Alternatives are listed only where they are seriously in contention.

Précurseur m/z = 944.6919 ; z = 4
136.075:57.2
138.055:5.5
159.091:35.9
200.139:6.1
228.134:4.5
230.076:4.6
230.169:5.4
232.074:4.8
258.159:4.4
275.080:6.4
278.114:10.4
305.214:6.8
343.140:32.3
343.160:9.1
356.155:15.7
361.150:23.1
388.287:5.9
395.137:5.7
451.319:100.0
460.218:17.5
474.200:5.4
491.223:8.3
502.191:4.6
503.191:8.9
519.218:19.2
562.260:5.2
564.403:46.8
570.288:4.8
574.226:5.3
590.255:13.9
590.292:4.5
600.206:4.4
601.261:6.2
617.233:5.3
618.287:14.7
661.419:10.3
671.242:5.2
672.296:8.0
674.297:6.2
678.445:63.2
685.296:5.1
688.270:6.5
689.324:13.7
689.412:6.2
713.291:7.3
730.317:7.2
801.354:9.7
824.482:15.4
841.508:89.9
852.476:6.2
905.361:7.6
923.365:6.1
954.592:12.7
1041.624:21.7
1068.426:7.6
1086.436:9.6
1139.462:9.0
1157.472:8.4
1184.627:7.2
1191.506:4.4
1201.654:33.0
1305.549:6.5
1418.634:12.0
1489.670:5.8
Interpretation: SSWVMTC[Carbamidomethyl]AYAPSGNYVAC[Carbamidomethyl]GGLDNIC[Carbamidomethyl]SIYNLK[TMTpro]
Confidence: good
Modified residues: carbamidomethylation on C7, carbamidomethylation on C18, carbamidomethylation on C25 and a TMTpro tag on K31 | Monoisotopic mass: 3774.7475 Da | Matched intensity: 79% | Backbone bonds with an ion: 12 of 30 | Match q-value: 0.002 | Measured neutral mass: 3774.738 Da
Peaks accounted for:
136.075:57.2 "immonium Y"
138.055:5.5 "?"
159.091:35.9 "immonium W"
200.139:6.1 "NI-CO internal"
228.134:4.5 "NI internal"
230.076:4.6 "DN internal"
230.169:5.4 "?"
232.074:4.8 "C[Carbamidomethyl]A internal"
258.159:4.4 "?"
275.080:6.4 "C[Carbamidomethyl]GG internal"
278.114:10.4 "NY internal"
305.214:6.8 "intact tag"
343.140:32.3 "b3-H2O"
343.160:9.1 "LDN internal"
356.155:15.7 "PSGN internal"
361.150:23.1 "b3"
388.287:5.9 "?"
395.137:5.7 "C[Carbamidomethyl]AY internal"
451.319:100.0 "y1"
460.218:17.5 "b4"
474.200:5.4 "?"
491.223:8.3 "?"
502.191:4.6 "?"
503.191:8.9 "DNIC[Carbamidomethyl] internal"
519.218:19.2 "PSGNY internal"
562.260:5.2 "?"
564.403:46.8 "y2"
570.288:4.8 "?"
574.226:5.3 "?"
590.255:13.9 "?"
590.292:4.5 "?"
600.206:4.4 "?"
601.261:6.2 "?"
617.233:5.3 "?"
618.287:14.7 "PSGNYV internal"
661.419:10.3 "y3-NH3"
671.242:5.2 "?"
672.296:8.0 "?"
674.297:6.2 "b6-H2O"
678.445:63.2 "y3"
685.296:5.1 "?"
688.270:6.5 "?"
689.324:13.7 "?"
689.412:6.2 "?"
713.291:7.3 "?"
730.317:7.2 "?"
801.354:9.7 "?"
824.482:15.4 "y4-NH3"
841.508:89.9 "y4"
852.476:6.2 "?"
905.361:7.6 "b8-H2O"
923.365:6.1 "b8"
954.592:12.7 "y5"
1041.624:21.7 "y6"
1068.426:7.6 "b9-H2O"
1086.436:9.6 "b9"
1139.462:9.0 "b10-H2O"
1157.472:8.4 "b10"
1184.627:7.2 "y7-NH3"
1191.506:4.4 "?"
1201.654:33.0 "y7"
1305.549:6.5 "?"
1418.634:12.0 "?"
1489.670:5.8 "?"

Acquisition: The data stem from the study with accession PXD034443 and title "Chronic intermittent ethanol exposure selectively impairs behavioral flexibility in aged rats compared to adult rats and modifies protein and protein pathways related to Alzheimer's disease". Species: Rattus norvegicus. Conditions of this sample: material: hippocampus; time: aged (70 weeks old at start); extract: phosphopeptide enrichment; tmt mix: ethanol gavage and water gavage rats; fraction: 11. Peptides were produced with trypsin as the protease. MS used: Q Exactive HF.